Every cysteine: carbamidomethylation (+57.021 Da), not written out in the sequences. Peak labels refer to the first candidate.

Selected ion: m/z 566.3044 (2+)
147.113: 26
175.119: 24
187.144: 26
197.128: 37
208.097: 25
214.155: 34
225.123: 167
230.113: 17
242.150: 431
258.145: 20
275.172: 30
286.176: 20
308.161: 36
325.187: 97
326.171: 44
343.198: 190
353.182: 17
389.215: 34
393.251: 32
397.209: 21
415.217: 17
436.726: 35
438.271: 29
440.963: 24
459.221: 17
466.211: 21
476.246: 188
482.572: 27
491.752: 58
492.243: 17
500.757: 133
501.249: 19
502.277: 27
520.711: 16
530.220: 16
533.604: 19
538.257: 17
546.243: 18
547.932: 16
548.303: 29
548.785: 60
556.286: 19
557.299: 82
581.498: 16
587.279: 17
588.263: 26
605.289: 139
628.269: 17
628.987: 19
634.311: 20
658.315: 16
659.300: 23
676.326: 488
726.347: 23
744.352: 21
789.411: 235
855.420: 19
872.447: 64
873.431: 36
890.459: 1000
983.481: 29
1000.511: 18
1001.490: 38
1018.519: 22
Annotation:
147.113  y1
275.172  y2
389.215  y3
476.246  y4
605.289  y5
676.326  y6
789.411  y7
890.459  y8
1018.519  y9
242.150  b2
343.198  b3
258.145  y2-NH3
459.221  y4-NH3
587.279  y5-H2O
588.263  y5-NH3
658.315  y6-H2O
659.300  y6-NH3
872.447  y8-H2O
873.431  y8-NH3
436.726  y8-H2O^2+
1000.511  y9-H2O
1001.490  y9-NH3
500.757  y9-H2O^2+
501.249  y9-NH3^2+
225.123  b2-NH3
325.187  b3-H2O
326.171  b3-NH3
438.271  b4-H2O
214.155  a2
557.299  precursor-H2O^2+
230.113  int. QT
286.176  int. TLA
415.217  int. TLAE
Top hit: LQTLAESNQK
Confidence: high, 99%
Runners-up: -
Modified residues: none
Cleavages seen: 9 of 9
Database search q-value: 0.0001
Organism: Toxoplasma gondii
Precursor neutral mass: 1130.594 Da
Residues the ladder does not order: none

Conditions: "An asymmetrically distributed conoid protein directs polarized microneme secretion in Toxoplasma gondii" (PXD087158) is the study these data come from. Sample species: Toxoplasma gondii ME49. Proteins were proteolysed with trypsin.